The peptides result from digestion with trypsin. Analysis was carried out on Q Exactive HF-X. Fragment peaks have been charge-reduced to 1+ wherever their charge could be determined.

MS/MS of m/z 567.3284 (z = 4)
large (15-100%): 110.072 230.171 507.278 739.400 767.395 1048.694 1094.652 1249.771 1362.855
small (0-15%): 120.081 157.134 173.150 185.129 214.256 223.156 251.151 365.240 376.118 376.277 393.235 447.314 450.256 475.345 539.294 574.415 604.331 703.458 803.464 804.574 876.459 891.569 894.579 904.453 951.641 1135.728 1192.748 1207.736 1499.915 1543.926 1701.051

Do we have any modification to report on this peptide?
Yes, it bears a TMT 6/10/11-plex tag on the N-terminus, a TMT 6/10/11-plex tag on K13 and a TMT 6/10/11-plex tag on K15.

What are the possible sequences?
(+229.16)-YGGPYHIGGSPFK(+229.16)AK(+229.16) (very strong, 99%)

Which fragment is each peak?
mz,ion
110.072,imm. H
767.395,b5
1249.771,y8
739.400,a5
507.278,b3
230.171,whole tag
1048.694,y5
1362.855,y9
376.277,y1
876.459,a6
904.453,b6
447.314,y2
223.156,HI-CO internal
1192.748,y7
604.331,b4
450.256,b2
393.235,b1
1135.728,y6
804.574,y3
251.151,HI internal
951.641,y4
365.240,a1
1499.915,y10
120.081,imm. F

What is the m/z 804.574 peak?
m/z 804.574: y3, the last 3 residues (KAK), charge 1+.

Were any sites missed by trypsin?
Total missed: 1 (after K13).